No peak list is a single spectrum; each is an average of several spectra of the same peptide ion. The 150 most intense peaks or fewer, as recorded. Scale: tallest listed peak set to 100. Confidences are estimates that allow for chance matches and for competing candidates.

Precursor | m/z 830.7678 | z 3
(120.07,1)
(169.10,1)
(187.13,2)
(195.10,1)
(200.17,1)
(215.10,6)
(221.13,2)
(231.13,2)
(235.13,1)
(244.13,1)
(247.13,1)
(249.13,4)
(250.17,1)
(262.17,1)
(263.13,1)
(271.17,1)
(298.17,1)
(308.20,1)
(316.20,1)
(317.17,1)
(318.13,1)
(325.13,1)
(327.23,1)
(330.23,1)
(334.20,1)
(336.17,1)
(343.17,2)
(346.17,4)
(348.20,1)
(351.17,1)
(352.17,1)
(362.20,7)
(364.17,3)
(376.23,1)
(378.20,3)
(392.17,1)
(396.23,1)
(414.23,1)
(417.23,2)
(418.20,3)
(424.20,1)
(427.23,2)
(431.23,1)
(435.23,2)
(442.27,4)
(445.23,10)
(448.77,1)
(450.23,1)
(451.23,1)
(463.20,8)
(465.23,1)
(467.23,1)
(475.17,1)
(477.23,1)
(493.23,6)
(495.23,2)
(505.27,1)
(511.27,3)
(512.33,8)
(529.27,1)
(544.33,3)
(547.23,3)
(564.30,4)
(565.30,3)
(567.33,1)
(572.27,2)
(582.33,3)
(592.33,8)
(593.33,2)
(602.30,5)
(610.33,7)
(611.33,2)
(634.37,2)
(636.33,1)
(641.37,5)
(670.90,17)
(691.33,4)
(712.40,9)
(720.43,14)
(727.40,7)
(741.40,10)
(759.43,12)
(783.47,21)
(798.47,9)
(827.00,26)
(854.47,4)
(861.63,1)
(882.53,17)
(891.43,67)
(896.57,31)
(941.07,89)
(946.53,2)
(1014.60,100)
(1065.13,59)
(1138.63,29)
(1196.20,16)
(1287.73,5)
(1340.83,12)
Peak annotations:
y18++ 1014.60
y17++ 941.07
y16++ 891.43
y19++ 1065.13
y8 896.57
y20++ 1138.63
y15++ 827.00
y7 783.47
y16-H2O++ 882.53
y12++ 670.90
y21++ 1196.20
y13++ 720.43
y20+++ 759.43
y12 1340.83
b4-H2O 445.23
b13++ 741.40
y6 712.40
b5-H2O 592.33
y4 512.33
b4 463.20
b5 610.33
b3 362.20
b2 215.10
y11++ 602.30
b11 1287.73
y5 641.37
b15++ 854.47
b6-H2O 691.33
a5 582.33
b5-H2O isotope 593.33
b5 isotope 611.33
Candidate: VDFTFVENVVHGHILAAEHLSR
P(correct): 0.99
Mods: none | Molecular formula: C113H172N32O32 | Bond coverage: 16 of 21 | Protein match: Sterol-4-alpha-carboxylate 3-dehydrogenase, decarboxylating (Nsdhl, Q5PPL3) | Position in protein: 224-245 | Organism: Rattus norvegicus | Order not fixed by the main ion series: N8-V9, G12-H13, H19-R22

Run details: The sample analysed here came from Rattus norvegicus. The fragments were produced by CID. Low-resolution MS/MS; allow 0.5 m/z on fragment masses.